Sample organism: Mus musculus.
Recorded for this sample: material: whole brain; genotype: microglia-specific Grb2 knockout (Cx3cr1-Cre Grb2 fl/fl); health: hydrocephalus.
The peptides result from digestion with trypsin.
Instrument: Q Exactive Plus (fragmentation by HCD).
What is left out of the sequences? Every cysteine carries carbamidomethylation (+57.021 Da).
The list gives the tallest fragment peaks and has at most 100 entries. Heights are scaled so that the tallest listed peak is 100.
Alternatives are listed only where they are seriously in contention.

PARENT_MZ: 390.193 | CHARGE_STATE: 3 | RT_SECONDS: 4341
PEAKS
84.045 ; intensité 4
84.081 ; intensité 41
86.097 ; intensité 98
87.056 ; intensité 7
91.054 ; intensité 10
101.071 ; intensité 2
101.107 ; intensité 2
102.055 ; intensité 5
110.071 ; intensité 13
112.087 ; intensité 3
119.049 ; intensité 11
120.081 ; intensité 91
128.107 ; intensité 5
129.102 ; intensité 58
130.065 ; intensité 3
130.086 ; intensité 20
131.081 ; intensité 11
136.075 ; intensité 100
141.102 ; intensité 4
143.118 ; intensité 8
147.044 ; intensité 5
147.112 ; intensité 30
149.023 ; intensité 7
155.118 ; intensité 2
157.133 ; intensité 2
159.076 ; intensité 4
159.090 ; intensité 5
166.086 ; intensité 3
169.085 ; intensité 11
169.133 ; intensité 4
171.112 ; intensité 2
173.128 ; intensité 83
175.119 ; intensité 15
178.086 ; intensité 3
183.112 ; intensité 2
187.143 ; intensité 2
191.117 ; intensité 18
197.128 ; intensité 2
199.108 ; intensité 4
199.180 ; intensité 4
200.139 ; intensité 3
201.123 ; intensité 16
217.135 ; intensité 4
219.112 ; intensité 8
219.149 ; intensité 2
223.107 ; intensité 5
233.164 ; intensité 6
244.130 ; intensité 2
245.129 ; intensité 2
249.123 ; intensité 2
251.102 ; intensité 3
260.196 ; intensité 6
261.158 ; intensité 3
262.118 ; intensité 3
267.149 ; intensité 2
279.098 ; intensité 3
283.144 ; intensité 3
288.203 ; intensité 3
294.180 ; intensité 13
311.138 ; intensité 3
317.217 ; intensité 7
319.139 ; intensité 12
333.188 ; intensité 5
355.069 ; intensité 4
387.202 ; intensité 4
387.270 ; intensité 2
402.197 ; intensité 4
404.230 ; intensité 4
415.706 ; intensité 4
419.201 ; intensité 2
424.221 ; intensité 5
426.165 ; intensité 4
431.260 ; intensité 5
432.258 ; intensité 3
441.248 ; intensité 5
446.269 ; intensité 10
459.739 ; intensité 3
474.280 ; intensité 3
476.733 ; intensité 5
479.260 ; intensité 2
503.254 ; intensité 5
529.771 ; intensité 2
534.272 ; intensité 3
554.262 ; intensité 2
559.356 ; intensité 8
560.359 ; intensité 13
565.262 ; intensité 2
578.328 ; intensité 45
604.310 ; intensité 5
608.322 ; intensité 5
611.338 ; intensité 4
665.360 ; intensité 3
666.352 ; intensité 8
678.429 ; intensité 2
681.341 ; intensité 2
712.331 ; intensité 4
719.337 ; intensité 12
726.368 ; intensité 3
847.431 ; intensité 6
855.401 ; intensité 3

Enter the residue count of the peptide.
The peptide has 9 residues.

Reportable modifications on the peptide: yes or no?
None to report.

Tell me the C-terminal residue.
Lysine, i.e. K.

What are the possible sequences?
YSAKDYFFK
Confidence: 99%

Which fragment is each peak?
84.081: imm(K-NH3) | 101.107: imm(K) | 120.081: imm(F) | 129.102: y1-H2O | 130.086: y1-NH3 | 136.075: imm(Y) | 147.112: y1 | 223.107: a2 | 251.102: b2 | 294.180: y2 | 402.197: internal SAKD | 415.706: y6-NH3++ | 424.221: y6++ | 426.165: internal DYF | 441.248: y3 | 459.739: y7++ | 503.254: y8++ | 554.262: internal KDYF | 565.262: b5 | 604.310: y4 | 719.337: y5 | 847.431: y6

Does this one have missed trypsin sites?
The count is 1, after K4.